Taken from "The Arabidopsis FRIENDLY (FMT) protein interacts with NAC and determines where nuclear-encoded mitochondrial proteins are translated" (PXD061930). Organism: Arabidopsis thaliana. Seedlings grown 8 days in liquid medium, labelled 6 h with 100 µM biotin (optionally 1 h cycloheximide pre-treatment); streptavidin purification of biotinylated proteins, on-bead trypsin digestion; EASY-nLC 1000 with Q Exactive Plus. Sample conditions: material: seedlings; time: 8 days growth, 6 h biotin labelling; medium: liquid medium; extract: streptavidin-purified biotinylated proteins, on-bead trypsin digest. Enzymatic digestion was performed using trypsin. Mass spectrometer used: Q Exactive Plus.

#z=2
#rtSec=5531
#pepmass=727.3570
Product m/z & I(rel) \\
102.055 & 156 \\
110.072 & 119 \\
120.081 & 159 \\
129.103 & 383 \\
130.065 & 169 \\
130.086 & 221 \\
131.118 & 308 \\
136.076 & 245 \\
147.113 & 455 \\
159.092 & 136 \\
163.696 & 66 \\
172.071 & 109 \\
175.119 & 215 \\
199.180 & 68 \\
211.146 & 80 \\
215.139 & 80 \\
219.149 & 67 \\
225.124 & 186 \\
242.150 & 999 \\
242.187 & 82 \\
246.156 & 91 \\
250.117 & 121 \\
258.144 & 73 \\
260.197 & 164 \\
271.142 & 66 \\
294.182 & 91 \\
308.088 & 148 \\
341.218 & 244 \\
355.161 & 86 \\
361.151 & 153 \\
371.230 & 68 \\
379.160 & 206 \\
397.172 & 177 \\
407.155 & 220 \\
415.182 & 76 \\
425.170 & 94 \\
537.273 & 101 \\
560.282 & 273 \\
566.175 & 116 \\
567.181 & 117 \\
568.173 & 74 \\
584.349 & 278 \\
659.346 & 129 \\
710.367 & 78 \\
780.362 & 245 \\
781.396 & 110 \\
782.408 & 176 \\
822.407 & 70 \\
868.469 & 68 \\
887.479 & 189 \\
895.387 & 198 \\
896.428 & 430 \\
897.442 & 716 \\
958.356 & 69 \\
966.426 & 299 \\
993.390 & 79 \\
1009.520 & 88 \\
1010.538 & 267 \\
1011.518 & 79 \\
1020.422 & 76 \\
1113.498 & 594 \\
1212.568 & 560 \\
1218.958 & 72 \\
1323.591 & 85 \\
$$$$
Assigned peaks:
y1	175.119
y4	537.273
y6	780.362
y7	895.387
y8	966.426
y9	1113.498
y10	1212.568
b2	242.150
b3	341.218
y11-17	1323.591
b2-17	225.124
Imm-E	102.055
Imm-F	120.081
Assignment: IQVFADNETFNR (99%)
Monoisotopic mass: 1452.6997 Da | Precursor error: -0.2 ppm | Intensity explained: 34% | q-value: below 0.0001 | Residues the ladder does not order: I1-Q2, N7-E8, T9-N11